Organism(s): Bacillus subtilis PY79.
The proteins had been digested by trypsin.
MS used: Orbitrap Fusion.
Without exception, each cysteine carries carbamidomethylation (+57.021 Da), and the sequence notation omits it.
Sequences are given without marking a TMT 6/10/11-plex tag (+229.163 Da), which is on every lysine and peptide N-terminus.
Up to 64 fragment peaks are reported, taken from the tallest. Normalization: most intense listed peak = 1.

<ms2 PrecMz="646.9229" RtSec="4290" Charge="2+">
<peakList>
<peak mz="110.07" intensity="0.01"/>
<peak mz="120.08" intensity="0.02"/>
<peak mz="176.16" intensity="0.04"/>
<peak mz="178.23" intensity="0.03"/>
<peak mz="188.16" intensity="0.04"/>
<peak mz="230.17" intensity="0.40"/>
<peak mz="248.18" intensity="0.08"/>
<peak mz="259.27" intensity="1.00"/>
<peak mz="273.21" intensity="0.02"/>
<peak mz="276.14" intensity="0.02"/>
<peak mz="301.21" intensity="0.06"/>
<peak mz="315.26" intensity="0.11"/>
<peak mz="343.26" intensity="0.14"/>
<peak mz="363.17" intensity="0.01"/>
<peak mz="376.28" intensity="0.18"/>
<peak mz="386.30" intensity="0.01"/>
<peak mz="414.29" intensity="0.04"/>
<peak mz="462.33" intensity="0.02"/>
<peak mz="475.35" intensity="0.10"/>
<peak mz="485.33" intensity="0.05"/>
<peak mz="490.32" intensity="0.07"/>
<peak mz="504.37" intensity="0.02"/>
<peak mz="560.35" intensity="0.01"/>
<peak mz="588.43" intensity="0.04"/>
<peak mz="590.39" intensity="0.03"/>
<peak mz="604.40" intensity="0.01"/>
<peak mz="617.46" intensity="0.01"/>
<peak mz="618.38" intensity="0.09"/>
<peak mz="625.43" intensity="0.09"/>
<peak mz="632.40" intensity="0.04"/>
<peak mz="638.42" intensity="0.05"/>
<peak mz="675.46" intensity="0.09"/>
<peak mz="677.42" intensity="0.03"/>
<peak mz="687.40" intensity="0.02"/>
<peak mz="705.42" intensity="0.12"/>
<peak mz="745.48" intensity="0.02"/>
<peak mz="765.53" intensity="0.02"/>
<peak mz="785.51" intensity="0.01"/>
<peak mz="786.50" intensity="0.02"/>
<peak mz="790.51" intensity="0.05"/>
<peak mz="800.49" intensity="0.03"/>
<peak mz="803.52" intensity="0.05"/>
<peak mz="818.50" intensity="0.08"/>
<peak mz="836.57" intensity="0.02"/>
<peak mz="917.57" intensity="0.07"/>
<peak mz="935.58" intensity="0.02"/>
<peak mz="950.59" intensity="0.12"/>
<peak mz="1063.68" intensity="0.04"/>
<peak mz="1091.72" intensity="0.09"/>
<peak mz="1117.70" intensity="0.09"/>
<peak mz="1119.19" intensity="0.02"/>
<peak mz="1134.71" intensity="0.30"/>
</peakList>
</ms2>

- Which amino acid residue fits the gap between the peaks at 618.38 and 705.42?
  Between the peaks lies a gap of 87.04, matching serine (S), for which the residue mass is 87.03.

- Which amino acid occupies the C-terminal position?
  Lysine, i.e. K.

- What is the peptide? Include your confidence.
  LFQSIVK
Conf.: almost certain

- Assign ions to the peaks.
  Imm-F 120.08
cleaved tag 230.17
a1 315.26
b1 343.26
FQS internal 363.17
y1 376.28
a2 462.33
y2 475.35
b2 490.32
y3 588.43
a3 590.39
b3 618.38
y4 675.46
a4 677.42
b4-H2O 687.40
b4 705.42
y5-H2O 785.51
y5-NH3 786.50
a5 790.51
b5-H2O 800.49
y5 803.52
b5 818.50
b6 917.57
y6 950.59